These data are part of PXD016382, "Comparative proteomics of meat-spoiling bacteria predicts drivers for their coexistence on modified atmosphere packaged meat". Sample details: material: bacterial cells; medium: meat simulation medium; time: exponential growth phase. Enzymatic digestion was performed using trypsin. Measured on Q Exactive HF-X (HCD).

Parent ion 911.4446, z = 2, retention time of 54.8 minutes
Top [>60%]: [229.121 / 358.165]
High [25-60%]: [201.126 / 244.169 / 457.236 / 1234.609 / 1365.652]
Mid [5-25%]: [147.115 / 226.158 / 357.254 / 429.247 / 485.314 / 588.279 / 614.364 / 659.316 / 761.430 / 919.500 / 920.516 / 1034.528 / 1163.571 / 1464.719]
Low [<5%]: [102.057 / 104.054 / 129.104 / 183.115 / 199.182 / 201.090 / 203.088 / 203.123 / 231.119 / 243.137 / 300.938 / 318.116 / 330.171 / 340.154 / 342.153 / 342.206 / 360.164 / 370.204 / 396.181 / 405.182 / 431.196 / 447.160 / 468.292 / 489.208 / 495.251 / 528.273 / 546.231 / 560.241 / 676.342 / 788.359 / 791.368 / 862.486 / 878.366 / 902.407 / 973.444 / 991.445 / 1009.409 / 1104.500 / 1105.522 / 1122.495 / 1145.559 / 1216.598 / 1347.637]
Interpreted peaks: 147.12 [y1 +K] | 244.17 [y2 +P] | 357.25 [y3 +L] | 485.31 [y4 +Q] | 614.36 [y5 +E] | 761.43 [y6 +F] | 919.50 [y8 +GT] | 1034.53 [y9 +D] | 1163.57 [y10 +E] | 1234.61 [y11 +A] | 1365.65 [y12 +M] | 1464.72 [y13 +V] | 229.12 [b2 +DL] | 358.17 [b3 +E] | 457.24 [b4 +V] | 588.28 [b5 +M] | 659.32 [b6 +A] | 788.36 [b7 +E] | 129.10 [y1-H2O] | 226.16 [y2-H2O] | 468.29 [y4-NH3] | 1145.56 [y10-H2O] | 1216.60 [y11-H2O] | 1347.64 [y12-H2O] | 340.15 [b3-H2O] | 201.13 [a2] | 330.17 [a3] | 201.09 [internal AE] | 203.09 [internal MA] | 203.12 [internal VM-CO] | 231.12 [internal VM] | 243.14 [internal LE] | 342.15 [internal EVM-H2O] | 342.21 [internal LEV] | 360.16 [internal EVM] | 405.18 [internal FEQ] | 447.16 [internal MAED] | 102.06 [immonium E] | 104.05 [immonium M]
Best match: DLEVMAEDGTFEQLPK, probability 99%
Modifications: none
Formula: C79H124N18O29S
Mass error: +13.4 ppm
Intensity explained: 87%
Backbone bonds with an ion: 13 of 15
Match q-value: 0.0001
Neutral mass: 1820.875 Da